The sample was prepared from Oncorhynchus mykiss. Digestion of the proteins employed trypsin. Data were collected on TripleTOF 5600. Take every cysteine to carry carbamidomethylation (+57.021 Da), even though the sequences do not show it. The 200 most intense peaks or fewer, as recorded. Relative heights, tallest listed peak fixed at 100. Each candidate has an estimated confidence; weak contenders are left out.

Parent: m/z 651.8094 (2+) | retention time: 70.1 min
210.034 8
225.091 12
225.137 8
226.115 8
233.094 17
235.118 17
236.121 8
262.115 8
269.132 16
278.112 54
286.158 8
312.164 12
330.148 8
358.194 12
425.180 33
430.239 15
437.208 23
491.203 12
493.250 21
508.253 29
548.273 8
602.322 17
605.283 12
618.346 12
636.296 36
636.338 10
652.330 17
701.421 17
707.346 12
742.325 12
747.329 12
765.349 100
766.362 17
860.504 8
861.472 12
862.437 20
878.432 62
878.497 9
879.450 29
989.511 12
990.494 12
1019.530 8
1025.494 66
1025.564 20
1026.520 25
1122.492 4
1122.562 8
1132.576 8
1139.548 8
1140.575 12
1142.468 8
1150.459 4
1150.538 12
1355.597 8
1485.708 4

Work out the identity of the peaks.
437.208: y3 +FDR | 508.253: y4 +A | 636.296: y5 +Q | 765.349: y6 +E | 878.432: y7 +L | 1025.494: y8 +F | 1139.548: y9 +N | 278.112: b2 +YN | 425.180: b3 +F | 747.329: y6-H2O | 262.115: internal NF

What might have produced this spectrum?
YNFLEQAFDR
P(correct): 99%